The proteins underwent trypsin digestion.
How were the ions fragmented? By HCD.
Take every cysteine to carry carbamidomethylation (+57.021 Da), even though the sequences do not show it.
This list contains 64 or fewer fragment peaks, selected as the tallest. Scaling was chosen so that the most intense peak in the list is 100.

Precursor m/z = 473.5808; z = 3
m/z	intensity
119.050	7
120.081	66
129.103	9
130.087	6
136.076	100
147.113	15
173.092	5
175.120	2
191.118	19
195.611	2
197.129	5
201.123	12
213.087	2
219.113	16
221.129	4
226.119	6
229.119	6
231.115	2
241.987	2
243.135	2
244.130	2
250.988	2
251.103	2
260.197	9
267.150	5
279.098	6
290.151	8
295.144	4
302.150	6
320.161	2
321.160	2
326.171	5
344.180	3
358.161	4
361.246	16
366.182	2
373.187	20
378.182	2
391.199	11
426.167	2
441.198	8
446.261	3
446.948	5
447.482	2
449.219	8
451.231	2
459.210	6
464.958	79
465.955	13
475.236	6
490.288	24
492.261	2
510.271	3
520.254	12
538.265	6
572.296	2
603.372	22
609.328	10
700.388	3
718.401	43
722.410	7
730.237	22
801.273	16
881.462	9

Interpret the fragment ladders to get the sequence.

Precursor (3+) at m/z 473.5808: neutral mass 1417.721 Da.

y ions read from the C-terminal end; the starting point is water plus a proton (19.018):
y1 147.113: +128.095 = K
y2 260.197: +113.084 = L/I
y3 361.246: +101.049 = T
y4 490.288: +129.042 = E
y5 603.372: +113.084 = L/I
y6 718.401: +115.029 = D
y7 881.462: +163.061 = Y
Difference between MH+ and the last y ion: 537.27 = residues not identified by this step

The b series goes from the N-terminus, and its starting value is a proton (1.007):
b2 219.113: +218.106 = a gap consistent with A + F
b3 290.151: +71.038 = A
b4 391.199: +101.048 = T
b5 538.265: +147.066 = F

Sequence with mass gaps: [218.106]ATFYDLETLK. L stands for leucine or isoleucine, which have the same mass.

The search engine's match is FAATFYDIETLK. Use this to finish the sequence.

- FA: calculated 218.106, observed 218.106
Peptide mass: 1417.713 Da (calculated).

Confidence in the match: 0.99
Fragment ions:
m/z 136.076: immonium Y
m/z 120.081: immonium F
m/z 718.401: y6
m/z 490.288: y4
m/z 603.372: y5
m/z 373.187: b4-H2O
m/z 191.118: a2
m/z 219.113: b2
m/z 361.246: y3
m/z 147.113: y1
m/z 201.123: DI-CO internal
m/z 520.254: b5-H2O
m/z 391.199: b4
m/z 260.197: y2
m/z 881.462: y7
m/z 129.103: y1-H2O
m/z 290.151: b3
m/z 229.119: DI internal
m/z 279.098: YD internal
m/z 130.087: y1-NH3
m/z 538.265: b5
m/z 302.150: ATF-H2O internal
m/z 459.210: DIET internal
m/z 226.119: AAT-H2O internal
m/z 326.171: IET-H2O internal
m/z 173.092: AT internal
m/z 358.161: DIE internal
m/z 344.180: IET internal
m/z 510.271: a5
m/z 700.388: y6-H2O
m/z 426.167: FYD internal
m/z 244.130: AAT internal
m/z 251.103: YD-CO internal
m/z 243.135: IE internal
m/z 320.161: ATF internal